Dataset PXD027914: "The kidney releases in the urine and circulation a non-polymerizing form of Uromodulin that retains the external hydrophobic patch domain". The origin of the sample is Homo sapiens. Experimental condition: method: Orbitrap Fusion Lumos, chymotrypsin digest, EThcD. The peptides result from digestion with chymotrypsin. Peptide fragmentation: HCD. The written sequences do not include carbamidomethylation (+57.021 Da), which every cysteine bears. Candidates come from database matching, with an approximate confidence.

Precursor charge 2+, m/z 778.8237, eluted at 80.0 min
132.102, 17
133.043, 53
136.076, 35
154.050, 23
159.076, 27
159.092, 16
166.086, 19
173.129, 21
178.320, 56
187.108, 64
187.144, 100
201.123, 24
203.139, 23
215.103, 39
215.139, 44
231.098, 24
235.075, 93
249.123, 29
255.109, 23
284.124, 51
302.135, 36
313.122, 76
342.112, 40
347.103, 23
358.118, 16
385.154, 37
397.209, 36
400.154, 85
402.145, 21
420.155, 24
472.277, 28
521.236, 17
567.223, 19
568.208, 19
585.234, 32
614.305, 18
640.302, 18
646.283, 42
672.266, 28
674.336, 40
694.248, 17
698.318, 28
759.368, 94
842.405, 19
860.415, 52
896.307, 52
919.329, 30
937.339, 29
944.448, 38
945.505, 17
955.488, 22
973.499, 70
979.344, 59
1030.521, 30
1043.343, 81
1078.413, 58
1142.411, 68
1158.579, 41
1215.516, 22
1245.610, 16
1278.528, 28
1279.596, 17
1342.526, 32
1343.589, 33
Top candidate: ELCADTCSLGCSAL
Posterior probability: 60%
Next best: anything else (prob. 40%)
Marked peaks:
132.10 → y1
133.04 → imm(C(cam))
203.14 → y2
215.14 → a2
385.15 → b3-H2O
672.27 → b6-H2O
919.33 → b8-H2O
937.34 → b8
Probably co-isolated: TIKESDWLGQSM[Oxidation]F [z=2] - y1 166.09, y2 313.12, y3 400.15, b4 472.28, y5 585.23, b6 674.34, y6 698.32, b7 860.42, b8 973.50, b9 1030.52, b10 1158.58, b11 1245.61, y11 1343.59